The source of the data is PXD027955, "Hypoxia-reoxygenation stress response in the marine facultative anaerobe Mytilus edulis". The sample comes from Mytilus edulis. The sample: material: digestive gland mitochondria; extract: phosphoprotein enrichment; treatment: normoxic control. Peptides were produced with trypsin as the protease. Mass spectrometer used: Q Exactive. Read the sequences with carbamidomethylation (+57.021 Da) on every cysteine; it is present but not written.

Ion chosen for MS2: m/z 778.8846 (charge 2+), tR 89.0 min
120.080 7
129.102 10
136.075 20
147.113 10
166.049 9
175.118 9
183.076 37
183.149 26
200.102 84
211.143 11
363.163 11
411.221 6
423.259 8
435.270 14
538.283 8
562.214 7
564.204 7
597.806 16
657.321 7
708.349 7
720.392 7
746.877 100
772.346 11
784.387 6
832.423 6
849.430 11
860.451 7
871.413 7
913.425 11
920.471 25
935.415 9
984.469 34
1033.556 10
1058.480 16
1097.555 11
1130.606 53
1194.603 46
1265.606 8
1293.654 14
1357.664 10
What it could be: {"AQYPIAEM(+15.99)VDYLK": "almost certain"}
Modified residues: oxidation on M8; Calculated mass: 1555.7592 Da; Error: -2.9 ppm; Bond coverage: 9 of 12; Protein: proton-translocating NAD(P)(+) transhydrogenase (MEDL_67650, A0A8S3VGK0); Protein positions: 239-251; Species: Mytilus edulis; Measured neutral mass: 1555.755 Da; Residues the ladder does not order: A1-Q2, M8-V9, Y11-L12
Peak assignments: 200.102 [b(2)], 1130.606 [y(10)-CH4SO], 1194.603 [y(10)], 183.076 [b(2)-NH3], 984.469 [y(8)], 183.149 [int. PI-CO], 920.471 [y(8)-CH4SO], 136.075 [Imm-Y], 597.806 [y(10)²⁺], 211.143 [int. PI], 1097.555 [y(9)], 363.163 [b(3)], 913.425 [y(7)], 849.430 [y(7)-CH4SO], 147.113 [y(1)], 1033.556 [y(9)-CH4SO], 1357.664 [y(11)], 129.102 [y(1)-H2O], 538.283 [y(4)], 423.259 [y(3)], 657.321 [int. PIAEM(+15.99)V], 720.392 [y(6)-CH4SO], 784.387 [y(6)], 411.221 [int. PIAE]